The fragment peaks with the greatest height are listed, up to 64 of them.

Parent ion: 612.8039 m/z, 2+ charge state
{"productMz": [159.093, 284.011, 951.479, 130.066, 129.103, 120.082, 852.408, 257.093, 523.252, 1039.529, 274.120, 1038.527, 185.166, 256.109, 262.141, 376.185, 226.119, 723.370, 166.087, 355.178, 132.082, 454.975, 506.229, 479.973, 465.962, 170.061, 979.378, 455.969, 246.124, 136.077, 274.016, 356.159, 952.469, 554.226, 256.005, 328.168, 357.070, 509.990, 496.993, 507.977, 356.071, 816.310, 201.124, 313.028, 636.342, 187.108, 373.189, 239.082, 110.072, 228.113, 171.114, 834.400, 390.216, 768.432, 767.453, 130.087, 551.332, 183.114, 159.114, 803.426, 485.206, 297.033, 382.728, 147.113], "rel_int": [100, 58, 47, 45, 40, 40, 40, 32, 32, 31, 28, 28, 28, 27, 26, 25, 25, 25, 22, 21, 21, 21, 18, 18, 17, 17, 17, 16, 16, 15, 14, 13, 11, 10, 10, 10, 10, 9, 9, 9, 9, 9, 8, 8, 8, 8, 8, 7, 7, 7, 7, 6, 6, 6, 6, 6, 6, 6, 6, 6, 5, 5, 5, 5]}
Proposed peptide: WSVESIFNKD (confidence 99%)
Mods: none | Mass error: +9.0 ppm | Organism: Homo sapiens | Precursor neutral mass: 1223.593 Da
Peak assignments:
262.141	y2
376.185	y3
523.252	y4
636.342	y5
723.370	y6
852.408	y7
951.479	y8
1038.527	y9
274.120	b2
373.189	b3
506.229	y4-NH3
834.400	y7-H2O
256.109	b2-H2O
355.178	b3-H2O
246.124	a2
159.114	internal SV-CO
183.114	internal SI-H2O
187.108	internal SV
201.124	internal SI
390.216	internal FNK
120.082	Imm-F
159.093	Imm-W
1039.529	y9 13C

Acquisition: Species: Homo sapiens. Fragmentation by HCD.